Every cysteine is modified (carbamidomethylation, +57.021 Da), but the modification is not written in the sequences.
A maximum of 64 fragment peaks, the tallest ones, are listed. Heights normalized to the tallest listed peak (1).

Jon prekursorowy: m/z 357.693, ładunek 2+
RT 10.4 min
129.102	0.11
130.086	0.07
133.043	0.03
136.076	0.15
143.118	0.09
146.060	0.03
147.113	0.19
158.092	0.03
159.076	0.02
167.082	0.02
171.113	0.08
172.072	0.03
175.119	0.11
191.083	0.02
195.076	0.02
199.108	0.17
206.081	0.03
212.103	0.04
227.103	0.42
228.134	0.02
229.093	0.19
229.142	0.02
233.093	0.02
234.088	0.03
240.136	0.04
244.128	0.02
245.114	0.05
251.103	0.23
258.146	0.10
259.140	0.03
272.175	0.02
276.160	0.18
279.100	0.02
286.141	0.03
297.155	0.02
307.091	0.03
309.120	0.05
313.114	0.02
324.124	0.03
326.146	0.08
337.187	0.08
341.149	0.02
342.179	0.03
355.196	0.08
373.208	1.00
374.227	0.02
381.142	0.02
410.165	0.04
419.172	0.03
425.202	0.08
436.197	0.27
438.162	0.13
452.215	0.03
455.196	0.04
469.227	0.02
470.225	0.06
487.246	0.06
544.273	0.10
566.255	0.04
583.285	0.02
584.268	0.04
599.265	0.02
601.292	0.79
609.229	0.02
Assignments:
* 129.102 = y1-H2O
* 130.086 = y1-NH3
* 143.118 = a2
* 147.113 = y1
* 171.113 = b2
* 172.072 = int(GN)
* 199.108 = int(PE-CO)
* 212.103 = int(NP)
* 227.103 = int(PE)
* 228.134 = b3
* 229.093 = int(GGN)
* 244.128 = y4^2
* 258.146 = y2-H2O
* 276.160 = y2
* 326.146 = int(GGNP)
* 341.149 = int(NPE)
* 342.179 = b4
* 355.196 = y3-H2O
* 373.208 = y3
* 470.225 = y4-NH3
* 487.246 = y4
* 544.273 = y5
* 583.285 = y6-H2O
* 584.268 = y6-NH3
* 601.292 = y6
Best match: LGGNPEK, confident, 99%
Monoisotopic mass: 713.3708 Da
Explained intensity: 68%
Cleavages seen: 6 of 6
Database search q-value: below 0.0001
Protein match: Cytoplasmic aconitate hydratase (Aco1, P28271)
Taxon: Mus musculus
Order not fixed by the main ion series: none

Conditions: Organism of origin: Mus musculus. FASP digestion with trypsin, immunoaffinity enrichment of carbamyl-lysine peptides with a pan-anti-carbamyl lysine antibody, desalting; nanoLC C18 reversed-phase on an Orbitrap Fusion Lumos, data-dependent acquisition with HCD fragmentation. Experimental condition: material: liver; extract: carbamyl-lysine peptide immunoenrichment. Proteins were proteolysed with trypsin. The fragmentation method was HCD, and the measurements were made on Orbitrap Fusion Lumos.